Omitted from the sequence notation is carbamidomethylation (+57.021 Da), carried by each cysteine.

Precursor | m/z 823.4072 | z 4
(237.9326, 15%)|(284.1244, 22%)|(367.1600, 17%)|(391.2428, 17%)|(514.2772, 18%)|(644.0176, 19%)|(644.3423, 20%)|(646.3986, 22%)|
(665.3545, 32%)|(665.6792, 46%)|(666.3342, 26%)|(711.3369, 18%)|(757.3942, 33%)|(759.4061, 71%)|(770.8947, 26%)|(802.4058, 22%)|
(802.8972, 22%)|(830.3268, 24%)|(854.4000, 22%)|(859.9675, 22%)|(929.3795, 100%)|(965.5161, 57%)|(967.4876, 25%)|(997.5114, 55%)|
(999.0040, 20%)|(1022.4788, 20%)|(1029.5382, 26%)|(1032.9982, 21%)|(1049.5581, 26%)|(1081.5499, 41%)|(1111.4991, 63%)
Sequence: VPGETNTDDLSPAPDATTRPDIPM(ox)HALAMLK (prob. 0.60); alternatively something unlisted (prob. 0.40)
Observed mass: 3289.600 Da
Peak labels:
- 284.12: PGE internal
- 391.24: y3
- 514.28: y9^2
- 646.40: y6
- 665.35: y18^3
- 929.38: b9
- 965.52: y18-CH4SO^2
- 997.51: y18^2
- 1049.56: y20-CH4SO^2
- 1081.55: y20^2
- 1111.50: b11-H2O

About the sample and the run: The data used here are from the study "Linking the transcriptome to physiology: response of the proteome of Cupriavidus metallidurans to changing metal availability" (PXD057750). The origin of the sample is Cupriavidus metallidurans CH34. Recorded for this sample: medium: Tris-buffered mineral salt medium with sodium gluconate. Peptides were produced with trypsin as the protease. The spectra come from Orbitrap Exploris 480, and fragmentation was by HCD.